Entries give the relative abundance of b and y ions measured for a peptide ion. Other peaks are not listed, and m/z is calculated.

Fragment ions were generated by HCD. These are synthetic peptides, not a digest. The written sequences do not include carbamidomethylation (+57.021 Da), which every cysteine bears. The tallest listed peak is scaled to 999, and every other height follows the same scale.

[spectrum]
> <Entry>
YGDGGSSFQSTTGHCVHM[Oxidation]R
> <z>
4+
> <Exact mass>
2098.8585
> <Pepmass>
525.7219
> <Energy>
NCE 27
# mass/charge  Rel. Int.  label
175.119  69  y1
221.092  93  b2
336.119  69  b3
428.189  42  y6^2
443.864  38  y11^3
456.700  116  y7^2
459.213  57  y3
492.887  59  y12^3
507.224  230  y8^2
557.748  212  y9^2
601.264  999  y10^2
624.226  124  b7
665.293  297  y11^2
718.312  54  y5
738.827  114  y12^2
782.343  53  y13^2
854.370  45  y15^2

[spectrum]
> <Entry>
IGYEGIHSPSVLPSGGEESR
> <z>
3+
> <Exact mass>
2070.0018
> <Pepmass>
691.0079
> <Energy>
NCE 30
# mass/charge  Rel. Int.  label
171.113  29  b2
175.119  30  y1
262.151  45  y2
334.176  10  b3
391.194  22  y3
409.686  588  y8^2
463.219  12  b4
466.228  65  y9^2
520.236  19  y4
520.240  19  b5
521.254  51  b10^2
570.788  25  b11^2
577.258  39  y5
634.279  153  y6
721.311  255  y7
770.383  48  b7
818.364  999  y8
857.415  101  b8
869.424  18  y17^2
931.448  51  y9
950.955  18  y18^2
954.468  24  b9
979.466  32  y19^2
1030.516  11  y10
1041.500  88  b10
1140.568  243  b11
1214.601  23  y12
1253.652  122  b12
1301.633  14  y13

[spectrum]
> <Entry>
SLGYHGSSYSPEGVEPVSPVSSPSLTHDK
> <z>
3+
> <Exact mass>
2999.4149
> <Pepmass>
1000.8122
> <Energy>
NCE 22
# mass/charge  Rel. Int.  label
147.113  14  y1
201.123  9  b2
258.145  13  b3
262.140  23  y2
399.199  40  y3
421.208  7  b4
486.243  10  y9^2
500.246  46  y4
520.228  8  b10^2
558.267  47  b5
568.754  11  b11^2
584.304  286  y11^2
615.289  13  b6
627.820  340  y12^2
633.275  27  b12^2
661.786  201  b13^2
677.354  6  y13^2
702.321  84  b7
711.320  237  b14^2
725.880  999  y14^2
775.842  394  b15^2
789.353  21  b8
790.402  191  y15^2
797.415  137  y7
824.368  105  b16^2
839.936  13  y16^2
868.447  56  y17^2
873.902  139  b17^2
884.447  77  y8
917.418  225  b18^2
952.416  67  b9
965.945  16  b19^2
971.479  158  y9
981.494  95  y19^2
1015.479  29  b20^2
1025.010  23  y20^2
1039.448  174  b10
1058.995  18  b21^2
1070.548  32  y10
1102.511  19  b22^2
1106.542  14  y21^2
1167.600  485  y11
1193.574  10  y23^2
1222.085  33  y24^2
1254.632  237  y12
1265.543  58  b12
1290.614  15  y25^2
1322.565  56  b13
1353.701  36  y13
1421.633  144  b14
1450.754  326  y14
1550.676  337  b15
1579.796  58  y15
1746.797  42  b17
1833.829  27  b18

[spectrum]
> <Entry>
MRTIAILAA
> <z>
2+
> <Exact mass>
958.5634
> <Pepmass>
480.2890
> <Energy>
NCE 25
# mass/charge  Rel. Int.  label
161.092  422  y2
274.176  77  y3
343.705  88  b6^2
400.247  196  b7^2
435.765  56  b8^2
573.318  144  b5
686.402  944  b6
799.486  999  b7
870.523  84  b8

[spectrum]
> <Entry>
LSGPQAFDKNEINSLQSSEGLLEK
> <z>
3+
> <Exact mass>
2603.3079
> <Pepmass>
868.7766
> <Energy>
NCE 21
# mass/charge  Rel. Int.  label
147.113  110  y1
201.123  82  b2
258.145  42  b3
276.155  160  y2
355.198  9  b4
389.239  235  y3
483.256  97  b5
495.759  111  y9^2
502.324  41  y4
529.767  15  b10^2
552.301  75  y10^2
554.293  139  b6
559.345  177  y5
594.288  343  b11^2
595.817  53  y11^2
650.830  285  b12^2
652.838  152  y12^2
688.388  111  y6
701.362  122  b7
707.852  321  b13^2
709.380  72  y13^2
751.368  384  b14^2
773.902  9  y14^2
775.420  315  y7
807.910  394  b15^2
816.389  132  b8
830.923  13  y15^2
862.452  999  y8
871.939  480  b16^2
894.971  52  y16^2
915.455  154  b17^2
944.484  42  b9
952.484  102  y17^2
958.971  30  b18^2
990.510  960  y9
1023.492  64  b19^2
1026.018  179  y18^2
1052.003  46  b20^2
1058.526  17  b10
1061.537  133  y19^2
1103.594  230  y10
1108.545  111  b21^2
1125.566  19  y20^2
1165.087  49  b22^2
1174.092  34  y21^2
1187.569  114  b11
1190.626  255  y11
1202.603  94  y22^2
1229.608  56  b23^2
1246.119  41  y23^2
1300.653  126  b12
1304.669  351  y12
1414.696  46  b13
1417.753  34  y13
1501.728  26  b14
1614.812  26  b15

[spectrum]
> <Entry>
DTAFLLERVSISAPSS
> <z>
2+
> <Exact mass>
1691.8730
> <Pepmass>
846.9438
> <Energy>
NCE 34
# mass/charge  Rel. Int.  label
106.050  31  y1
193.082  85  y2
217.082  71  b2
288.119  79  b3
290.135  999  y3
361.172  83  y4
435.187  70  b4
448.204  19  y5
473.753  34  b8^2
548.271  50  b5
661.356  25  b6
903.489  21  y9
946.499  64  b8
1032.532  63  y10
1045.568  32  b9
1132.600  91  b10
1145.616  90  y11
1245.684  112  b11
1258.700  44  y12
1332.716  80  b12
1403.753  151  b13
1405.769  17  y13

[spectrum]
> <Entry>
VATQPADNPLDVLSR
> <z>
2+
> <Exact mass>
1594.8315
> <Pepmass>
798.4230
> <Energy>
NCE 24
# mass/charge  Rel. Int.  label
171.113  163  b2
175.119  16  y1
262.151  65  y2
272.160  89  b3
375.235  84  y3
400.219  226  b4
474.303  72  y4
497.272  15  b5
550.291  9  y10^2
568.309  19  b6
589.330  41  y5
598.817  481  y11^2
662.846  97  y12^2
683.336  32  b7
702.414  8  y6
713.370  86  y13^2
748.889  24  y14^2
797.379  30  b8
799.467  158  y7
894.432  2  b9
913.510  87  y8
1007.516  4  b10
1028.537  56  y9
1099.574  50  y10
1122.543  11  b11
1196.627  999  y11
1221.611  12  b12
1324.686  19  y12
1334.695  6  b13
1421.727  1  b14
1425.733  11  y13
1496.770  2  y14

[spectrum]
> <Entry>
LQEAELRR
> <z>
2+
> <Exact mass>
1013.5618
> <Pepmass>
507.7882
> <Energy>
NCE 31
# mass/charge  Rel. Int.  label
175.119  999  y1
242.150  861  b2
322.696  772  y5^2
331.220  30  y2
371.193  272  b3
387.217  189  y6^2
444.304  343  y3
451.246  766  y7^2
571.272  102  b5
573.347  106  y4
644.384  278  y5
773.426  714  y6
840.457  521  b7
901.485  96  y7

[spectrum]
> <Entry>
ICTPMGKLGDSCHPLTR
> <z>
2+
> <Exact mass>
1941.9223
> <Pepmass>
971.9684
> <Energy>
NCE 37
# mass/charge  Rel. Int.  label
175.119  280  y1
274.122  317  b2
486.303  717  y4
783.393  168  y6
784.887  260  y14^2
870.425  999  y7
985.452  192  y8
1042.474  879  y9
1155.557  737  y10
1283.652  174  y11
1340.674  503  y12
1471.714  248  y13
1568.767  520  y14

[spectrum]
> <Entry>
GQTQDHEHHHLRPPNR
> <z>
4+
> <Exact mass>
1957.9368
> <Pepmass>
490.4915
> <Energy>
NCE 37
# mass/charge  Rel. Int.  label
175.119  321  y1
186.087  356  b2
297.175  181  y7^3
320.188  108  y5^2
342.862  120  y8^3
376.730  227  y6^2
445.259  828  y7^2
477.248  446  y11^3
483.267  630  y4
513.789  521  y8^2
515.591  407  y12^3
582.318  999  y9^2
591.960  155  y14^3
646.840  613  y10^2
715.369  324  y11^2
772.883  329  y12^2

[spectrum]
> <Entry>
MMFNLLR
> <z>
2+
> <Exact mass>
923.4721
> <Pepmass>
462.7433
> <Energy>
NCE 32
# mass/charge  Rel. Int.  label
175.119  116  y1
263.088  102  b2
288.203  47  y2
331.703  6  y5^2
397.223  5  y6^2
401.287  64  y3
410.157  10  b3
515.330  231  y4
662.398  999  y5
793.439  411  y6

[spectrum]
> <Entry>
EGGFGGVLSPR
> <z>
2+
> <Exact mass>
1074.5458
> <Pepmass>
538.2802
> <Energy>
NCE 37
# mass/charge  Rel. Int.  label
175.119  89  y1
187.071  47  b2
244.093  77  b3
272.172  173  y2
359.204  272  y3
472.288  432  y4
571.356  138  y5
628.378  374  y6
685.399  999  y7
832.468  97  y8
889.489  90  y9
946.510  43  y10